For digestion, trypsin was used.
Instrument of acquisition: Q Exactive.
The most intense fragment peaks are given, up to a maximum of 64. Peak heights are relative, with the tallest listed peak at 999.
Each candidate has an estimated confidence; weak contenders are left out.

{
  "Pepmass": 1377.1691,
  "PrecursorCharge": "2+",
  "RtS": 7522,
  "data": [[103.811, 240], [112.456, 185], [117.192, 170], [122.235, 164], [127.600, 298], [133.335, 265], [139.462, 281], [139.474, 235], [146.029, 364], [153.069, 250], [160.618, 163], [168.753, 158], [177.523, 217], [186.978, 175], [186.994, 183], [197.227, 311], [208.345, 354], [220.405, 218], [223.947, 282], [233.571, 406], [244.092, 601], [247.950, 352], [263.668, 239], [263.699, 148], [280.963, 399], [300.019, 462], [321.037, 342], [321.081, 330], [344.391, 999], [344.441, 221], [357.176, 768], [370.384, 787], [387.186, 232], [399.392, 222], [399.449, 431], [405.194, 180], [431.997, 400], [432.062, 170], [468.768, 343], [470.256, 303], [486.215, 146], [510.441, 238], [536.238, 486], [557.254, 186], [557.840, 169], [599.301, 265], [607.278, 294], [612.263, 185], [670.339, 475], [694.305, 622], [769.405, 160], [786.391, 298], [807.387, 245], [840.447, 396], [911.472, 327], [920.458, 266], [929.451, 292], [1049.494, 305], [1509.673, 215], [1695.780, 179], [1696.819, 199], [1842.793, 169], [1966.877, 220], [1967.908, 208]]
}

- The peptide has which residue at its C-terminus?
  Lysine, written K.

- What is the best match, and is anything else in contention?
  DQIIEAVAAM(ox)SVM(ox)DVVELISAMEEK (prob. 0.99)

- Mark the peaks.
  - y3, 405.194
- y4, 536.238
- y5, 607.278
- y6, 694.305
- y7, 807.387
- y8, 920.458
- b2, 244.092
- b3, 357.176
- b4, 470.256
- b5, 599.301
- b6, 670.339
- b7, 769.405
- b8, 840.447
- b9, 911.472
- y3-H2O, 387.186
- y18-NH3, 1967.908

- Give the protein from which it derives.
  Large ribosomal subunit protein bL12 (rplL, P0A7K4, Escherichia coli), residues 6 to 30.

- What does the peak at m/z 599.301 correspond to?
  m/z 599.301 represents b5, namely the first 5 residues (DQIIE), charge 1+.

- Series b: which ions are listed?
  b2, b3, b4, b5, b6, b7, b8 and b9.

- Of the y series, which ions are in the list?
  y3, y4, y5, y6, y7 and y8.